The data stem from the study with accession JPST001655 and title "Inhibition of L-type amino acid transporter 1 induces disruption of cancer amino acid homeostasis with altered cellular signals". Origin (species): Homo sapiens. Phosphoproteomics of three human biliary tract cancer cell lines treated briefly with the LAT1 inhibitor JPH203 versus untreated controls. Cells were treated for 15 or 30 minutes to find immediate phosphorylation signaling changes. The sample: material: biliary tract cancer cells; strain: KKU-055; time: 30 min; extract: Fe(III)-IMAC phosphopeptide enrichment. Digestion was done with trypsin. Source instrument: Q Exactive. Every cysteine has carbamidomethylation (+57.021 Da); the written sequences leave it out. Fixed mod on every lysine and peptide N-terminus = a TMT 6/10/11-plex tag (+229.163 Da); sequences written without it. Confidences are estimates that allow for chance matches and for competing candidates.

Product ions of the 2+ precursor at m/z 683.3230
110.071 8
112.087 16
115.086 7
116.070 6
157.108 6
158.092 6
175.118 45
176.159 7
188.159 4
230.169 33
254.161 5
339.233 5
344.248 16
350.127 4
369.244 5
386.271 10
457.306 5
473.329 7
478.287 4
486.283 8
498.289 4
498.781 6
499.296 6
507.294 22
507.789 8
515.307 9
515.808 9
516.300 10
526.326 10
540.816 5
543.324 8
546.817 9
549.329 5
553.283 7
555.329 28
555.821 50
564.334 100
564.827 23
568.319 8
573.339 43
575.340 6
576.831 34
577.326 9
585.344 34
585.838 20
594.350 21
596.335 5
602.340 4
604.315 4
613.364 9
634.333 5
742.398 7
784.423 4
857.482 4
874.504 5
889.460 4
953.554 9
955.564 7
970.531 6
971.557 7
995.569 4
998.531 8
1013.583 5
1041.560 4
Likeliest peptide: RAS[+79.9663]S[+79.9663]PFRR (0.90)
Mods: phosphorylation on S3 and phosphorylation on S4
Calculated monoisotopic mass: 1364.6318 Da
Backbone bonds with an ion: 5 of 7
Protein match: Nucleolar and coiled-body phosphoprotein 1 (NOLC1, Q14978)
Taxon: Homo sapiens
Neutral mass: 1364.631 Da
Residues whose order the peaks leave open: F6-R7
Labelled peaks:
110.071 8 none
112.087 16 immonium R-NH3
115.086 7 none
116.070 6 none
157.108 6 y1-H2O
158.092 6 y1-NH3
175.118 45 y1
176.159 7 none
188.159 4 none
230.169 33 cleaved tag
254.161 5 none
339.233 5 none
344.248 16 none
350.127 4 none
369.244 5 none
386.271 10 b1
457.306 5 b2
473.329 7 none
478.287 4 y3
486.283 8 none
498.289 4 none
498.781 6 none
499.296 6 none
507.294 22 none
507.789 8 none
515.307 9 none
515.808 9 none
516.300 10 none
526.326 10 b3-H3PO4
540.816 5 none
543.324 8 none
546.817 9 none
549.329 5 none
553.283 7 none
555.329 28 none
555.821 50 none
564.334 100 none
564.827 23 none
568.319 8 none
573.339 43 none
575.340 6 y4
576.831 34 none
577.326 9 none
585.344 34 none
585.838 20 none
594.350 21 none
596.335 5 none
602.340 4 none
604.315 4 none
613.364 9 none
634.333 5 p-H3PO4 2+
742.398 7 none
784.423 4 none
857.482 4 none
874.504 5 none
889.460 4 none
953.554 9 none
955.564 7 none
970.531 6 none
971.557 7 none
995.569 4 none
998.531 8 none
1013.583 5 none
1041.560 4 none